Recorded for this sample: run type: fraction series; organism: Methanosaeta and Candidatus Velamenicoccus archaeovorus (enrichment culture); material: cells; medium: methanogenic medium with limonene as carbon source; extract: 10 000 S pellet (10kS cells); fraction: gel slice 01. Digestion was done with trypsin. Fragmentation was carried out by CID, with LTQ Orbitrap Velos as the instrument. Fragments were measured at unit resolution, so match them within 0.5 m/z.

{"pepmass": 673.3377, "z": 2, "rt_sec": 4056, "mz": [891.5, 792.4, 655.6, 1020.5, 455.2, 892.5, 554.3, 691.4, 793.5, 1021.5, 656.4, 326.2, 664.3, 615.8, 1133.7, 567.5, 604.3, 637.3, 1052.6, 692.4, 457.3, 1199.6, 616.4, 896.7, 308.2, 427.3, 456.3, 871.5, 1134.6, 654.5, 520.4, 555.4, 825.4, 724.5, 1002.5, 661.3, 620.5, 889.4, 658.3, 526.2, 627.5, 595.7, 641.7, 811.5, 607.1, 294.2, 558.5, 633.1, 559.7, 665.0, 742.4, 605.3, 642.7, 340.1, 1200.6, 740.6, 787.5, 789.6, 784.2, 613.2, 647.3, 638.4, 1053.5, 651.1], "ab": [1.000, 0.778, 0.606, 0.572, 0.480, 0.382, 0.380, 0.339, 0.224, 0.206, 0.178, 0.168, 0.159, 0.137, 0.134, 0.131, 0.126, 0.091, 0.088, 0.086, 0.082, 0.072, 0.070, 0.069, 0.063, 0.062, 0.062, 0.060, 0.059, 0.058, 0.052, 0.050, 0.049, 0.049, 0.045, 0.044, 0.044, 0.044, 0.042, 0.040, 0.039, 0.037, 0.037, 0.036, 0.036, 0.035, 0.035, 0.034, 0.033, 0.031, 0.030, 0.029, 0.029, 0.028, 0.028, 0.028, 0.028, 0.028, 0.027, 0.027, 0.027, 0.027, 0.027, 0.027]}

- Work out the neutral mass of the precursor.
  From (m/z − 1.00728) × 2 we get 1344.661 Da.

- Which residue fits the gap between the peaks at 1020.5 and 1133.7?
  The distance between the peaks is 113.2, which fits the residue mass of leucine or isoleucine (L/I), 113.1.

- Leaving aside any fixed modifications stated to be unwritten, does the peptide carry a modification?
  No reportable modification.

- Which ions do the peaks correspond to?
  891.5,y(7)
792.4,y(6)
1020.5,y(8)
455.2,b(4)
892.5,y(7) 13C
554.3,b(5)
691.4,y(5)
793.5,y(6) 13C
1021.5,y(8) 13C
326.2,b(3)
664.3,prec-H2O^2+
615.8,y(10)^2+
1133.7,y(9)
567.5,y(9)^2+
604.3,y(4)
637.3,b(6)-H2O
1052.6,b(9)
692.4,y(5) 13C
457.3,y(3)
1199.6,b(10)
308.2,b(3)-H2O
427.3,a(4)
456.3,b(4) 13C
871.5,b(8)-H2O
1134.6,y(9) 13C
555.4,b(5) 13C
1002.5,y(8)-H2O
889.4,b(8)
294.2,y(2)
742.4,b(7)
605.3,y(4) 13C
1200.6,b(10) 13C
638.4,b(6)-H2O 13C
1053.5,b(9) 13C

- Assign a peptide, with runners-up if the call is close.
  DPLEVTSFYFK (secure, 99%)

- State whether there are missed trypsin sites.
  Zero.